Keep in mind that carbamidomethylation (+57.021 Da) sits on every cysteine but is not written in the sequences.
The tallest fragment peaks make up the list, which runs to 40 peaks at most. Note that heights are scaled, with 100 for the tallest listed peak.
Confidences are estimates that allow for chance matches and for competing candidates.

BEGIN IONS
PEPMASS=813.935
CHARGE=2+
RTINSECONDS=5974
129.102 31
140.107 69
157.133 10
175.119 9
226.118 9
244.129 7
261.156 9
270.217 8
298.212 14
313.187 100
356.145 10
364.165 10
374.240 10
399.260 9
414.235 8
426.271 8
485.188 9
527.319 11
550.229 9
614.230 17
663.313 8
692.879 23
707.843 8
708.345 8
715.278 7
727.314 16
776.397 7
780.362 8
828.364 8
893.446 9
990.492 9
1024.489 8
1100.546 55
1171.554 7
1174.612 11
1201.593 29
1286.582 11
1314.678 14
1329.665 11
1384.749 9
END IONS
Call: GAK[Propionyl]LTPEEEEILNK - low
Measured neutral mass: 1625.855 Da
Explained peaks:
* 129.102 = y1-H2O
* 244.129 = y2-NH3
* 261.156 = y2
* 313.187 = b3
* 356.145 = int(PEE)
* 374.240 = y3
* 399.260 = int(K[Propionyl]LT)
* 426.271 = b4
* 485.188 = int(PEEE)
* 527.319 = b5
* 614.230 = int(PEEEE)
* 727.314 = int(PEEEEI)
* 1100.546 = y9
* 1201.593 = y10
* 1314.678 = y11

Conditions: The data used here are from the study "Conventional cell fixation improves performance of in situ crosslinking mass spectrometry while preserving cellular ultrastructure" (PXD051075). Organisms in this study: Escherichia coli and Homo sapiens. Sample details: strain: A549; material: cells; treatment: no fixation; dose: 1 mM labeling reagent; time: 30 min labeling; medium: Ham's F-12K with 10% FBS. Digestion of the proteins employed trypsin. Note that the data were acquired on Orbitrap Eclipse with HCD fragmentation.